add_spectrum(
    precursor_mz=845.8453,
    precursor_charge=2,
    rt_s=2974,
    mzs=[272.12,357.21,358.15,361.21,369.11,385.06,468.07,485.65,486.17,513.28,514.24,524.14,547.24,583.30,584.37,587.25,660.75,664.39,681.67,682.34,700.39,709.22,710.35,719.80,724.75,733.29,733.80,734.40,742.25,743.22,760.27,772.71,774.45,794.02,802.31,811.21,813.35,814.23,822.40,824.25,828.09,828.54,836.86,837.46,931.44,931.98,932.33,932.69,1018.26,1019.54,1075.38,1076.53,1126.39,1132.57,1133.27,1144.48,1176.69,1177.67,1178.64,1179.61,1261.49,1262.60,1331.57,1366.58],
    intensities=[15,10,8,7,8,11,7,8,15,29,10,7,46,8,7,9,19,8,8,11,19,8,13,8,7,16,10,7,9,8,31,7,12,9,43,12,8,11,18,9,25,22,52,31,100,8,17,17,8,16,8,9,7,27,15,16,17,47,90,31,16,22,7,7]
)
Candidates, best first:
- ANDEEGGSPTGEWADR	99%
Calculated monoisotopic mass: 1689.6867 Da | Error: -6.3 ppm | Intensity explained: 31% | Backbone bonds with an ion: 7 of 15 | Protein: EGF-like domain-containing protein (AB1Y20_000135, A0AB34K4H1) | Location: 1058-1073 | Protein's organism: Prymnesium parvum | Residues whose order the peaks leave open: A1-E4, G7-S8, P9-T10, G11-E12, A14-R16
Ion assignments:
| m/z | ion |
|---|---|
| 272.12 | y_2-H2O |
| 361.21 | y_3 |
| 547.24 | y_4 |
| 733.29 | y_6 |
| 742.25 | b_8-H2O |
| 760.27 | b_8 |
| 836.86 | precursor-H2O++ |
| 931.44 | y_8 |
| 1075.38 | y_10 |
| 1126.39 | b_12-H2O |
| 1132.57 | y_11 |
| 1144.48 | b_12 |
| 1261.49 | y_12 |

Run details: Organism(s): Prymnesium parvum. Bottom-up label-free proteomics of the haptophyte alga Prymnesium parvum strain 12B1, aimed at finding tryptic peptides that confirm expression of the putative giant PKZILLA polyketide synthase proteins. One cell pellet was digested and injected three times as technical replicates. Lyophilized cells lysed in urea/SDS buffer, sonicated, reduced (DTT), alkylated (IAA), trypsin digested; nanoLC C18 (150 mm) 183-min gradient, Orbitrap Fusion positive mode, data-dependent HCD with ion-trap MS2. Conditions of this sample: strain: 12B1; material: lyophilized cell pellet; extract: tryptic peptides (urea/SDS lysate). Protease used: trypsin. Tandem mass spectra were obtained on Orbitrap Fusion by means of CID fragmentation. MS2 resolution: low (0.5 m/z tolerance).